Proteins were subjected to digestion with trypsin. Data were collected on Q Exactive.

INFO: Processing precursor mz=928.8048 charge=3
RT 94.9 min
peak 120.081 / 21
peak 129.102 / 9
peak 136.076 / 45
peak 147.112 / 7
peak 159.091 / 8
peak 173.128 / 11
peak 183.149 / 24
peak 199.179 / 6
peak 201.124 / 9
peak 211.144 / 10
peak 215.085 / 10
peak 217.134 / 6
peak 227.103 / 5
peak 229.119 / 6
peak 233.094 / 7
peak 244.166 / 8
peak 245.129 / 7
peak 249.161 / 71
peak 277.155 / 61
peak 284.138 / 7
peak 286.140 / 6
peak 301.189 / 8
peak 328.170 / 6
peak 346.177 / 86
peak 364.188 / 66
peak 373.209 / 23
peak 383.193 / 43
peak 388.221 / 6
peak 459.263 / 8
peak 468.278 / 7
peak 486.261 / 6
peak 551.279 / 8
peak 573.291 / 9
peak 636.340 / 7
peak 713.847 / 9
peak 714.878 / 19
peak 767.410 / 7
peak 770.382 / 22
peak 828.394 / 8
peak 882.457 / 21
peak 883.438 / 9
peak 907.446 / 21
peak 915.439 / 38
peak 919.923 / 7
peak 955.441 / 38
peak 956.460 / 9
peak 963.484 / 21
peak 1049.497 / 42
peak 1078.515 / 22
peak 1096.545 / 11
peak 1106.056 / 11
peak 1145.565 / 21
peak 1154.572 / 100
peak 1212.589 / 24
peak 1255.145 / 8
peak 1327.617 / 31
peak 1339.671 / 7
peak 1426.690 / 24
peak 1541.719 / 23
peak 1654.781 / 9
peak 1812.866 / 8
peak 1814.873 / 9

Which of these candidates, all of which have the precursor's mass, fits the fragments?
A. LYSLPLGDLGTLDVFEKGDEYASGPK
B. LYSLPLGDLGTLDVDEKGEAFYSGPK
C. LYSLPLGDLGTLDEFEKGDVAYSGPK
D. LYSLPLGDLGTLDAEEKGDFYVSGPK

B
Matched b and y ions stand at 17 for A, 19 for B, 16 for C and 15 for D.

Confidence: 0.99
Interpreted peaks:
1154.572: y22++
346.177: b3-H2O
249.161: a2
364.188: b3
277.155: b2
136.076: immonium Y
383.193: internal PLGD
1049.497: y20++
955.441: y9
1327.617: y12
183.149: internal LP-CO
1426.690: y13
1212.589: y11
1541.719: y14
1145.565: y22-H2O++
963.484: y18++
120.081: immonium F
1106.056: y21++
173.128: internal SL-CO
211.144: internal LP
1654.781: y15
713.847: y13++
201.124: internal SL
129.102: y1-H2O
244.166: y2
1812.866: y17
551.279: y5
301.189: y3
459.263: b4-H2O
147.112: y1
229.119: internal DL
388.221: y4
286.140: internal LGD